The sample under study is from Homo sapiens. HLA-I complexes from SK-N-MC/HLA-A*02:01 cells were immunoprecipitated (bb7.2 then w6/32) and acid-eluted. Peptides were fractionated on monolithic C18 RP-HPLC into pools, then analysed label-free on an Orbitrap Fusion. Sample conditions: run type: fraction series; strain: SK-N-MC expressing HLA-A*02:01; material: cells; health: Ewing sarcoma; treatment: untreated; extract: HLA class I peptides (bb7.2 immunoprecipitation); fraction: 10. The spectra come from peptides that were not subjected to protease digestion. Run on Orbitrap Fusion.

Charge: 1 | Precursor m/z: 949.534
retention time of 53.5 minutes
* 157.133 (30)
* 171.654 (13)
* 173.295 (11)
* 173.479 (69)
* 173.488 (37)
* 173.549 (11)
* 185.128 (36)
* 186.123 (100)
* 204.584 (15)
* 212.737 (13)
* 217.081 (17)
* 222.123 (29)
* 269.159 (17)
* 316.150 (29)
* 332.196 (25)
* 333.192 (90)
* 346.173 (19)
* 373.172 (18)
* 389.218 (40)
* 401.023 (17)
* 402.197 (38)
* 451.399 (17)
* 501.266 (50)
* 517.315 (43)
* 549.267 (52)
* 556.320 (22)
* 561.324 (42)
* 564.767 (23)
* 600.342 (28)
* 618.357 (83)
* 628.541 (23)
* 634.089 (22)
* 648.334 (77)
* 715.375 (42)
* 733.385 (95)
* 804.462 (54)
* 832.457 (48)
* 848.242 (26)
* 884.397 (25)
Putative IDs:
* ALFGKTDVV (confidence 99%)
Mods: none
Elemental formula: C44H72N10O13
Monoisotopic mass: 948.5280 Da
From protein: Ankyrin repeat and SAM domain-containing protein 1A (ANKS1A, Q92625)
Residues: 255-263
Observed mass: 948.527 Da
Order not shown by the fragments: A1-L2
Fragment ions: 157.133 a2+, 185.128 b2+, 316.150 TDV internal, 332.196 b3+, 333.192 FGK internal, 389.218 b4+, 402.197 GKTD internal, 517.315 b5+, 561.324 y5+, 618.357 b6+, 715.375 b7-H2O+, 733.385 b7+, 804.462 a8+, 832.457 b8+